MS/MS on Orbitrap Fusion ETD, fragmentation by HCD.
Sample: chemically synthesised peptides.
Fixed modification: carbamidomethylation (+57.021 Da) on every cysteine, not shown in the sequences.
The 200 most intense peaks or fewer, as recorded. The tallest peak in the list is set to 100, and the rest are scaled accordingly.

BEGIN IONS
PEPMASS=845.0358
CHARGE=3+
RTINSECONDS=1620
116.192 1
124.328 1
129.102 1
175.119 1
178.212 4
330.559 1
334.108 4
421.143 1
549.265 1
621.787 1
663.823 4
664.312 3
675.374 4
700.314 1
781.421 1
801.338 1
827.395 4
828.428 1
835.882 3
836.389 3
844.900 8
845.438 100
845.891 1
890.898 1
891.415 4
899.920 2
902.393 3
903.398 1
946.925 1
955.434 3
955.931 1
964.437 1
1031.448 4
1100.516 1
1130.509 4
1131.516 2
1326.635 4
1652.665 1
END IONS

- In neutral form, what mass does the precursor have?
  2532.086 Da, where the mass equals 3 times (m/z − 1.00728).

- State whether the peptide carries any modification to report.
  Yes, it is modified: oxidation on M3.

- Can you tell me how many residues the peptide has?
  Residue count: 22.

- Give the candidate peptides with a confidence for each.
  ADM[+15.9949]SWQQETNPVVETHDSEASR
Estimated confidence: high

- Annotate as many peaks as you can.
  175.119 → y1
549.265 → y5
801.338 → y7
902.393 → y8
1031.448 → y9
1130.509 → y10
1326.635 → y12
663.823 → y12^2
835.882 → y15^2
899.920 → y16^2
1100.516 → y19^2
334.108 → b3
421.143 → b4
890.898 → y16-H2O^2
891.415 → y16-NH3^2
955.434 → y17-NH3^2
836.389 → y15^2 iso1
903.398 → y8 iso1
955.931 → y17-NH3^2 iso1
1131.516 → y10 iso1

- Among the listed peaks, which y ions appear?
  y1, y5, y7, y8, y9, y10, y12, y15, y16 and y19.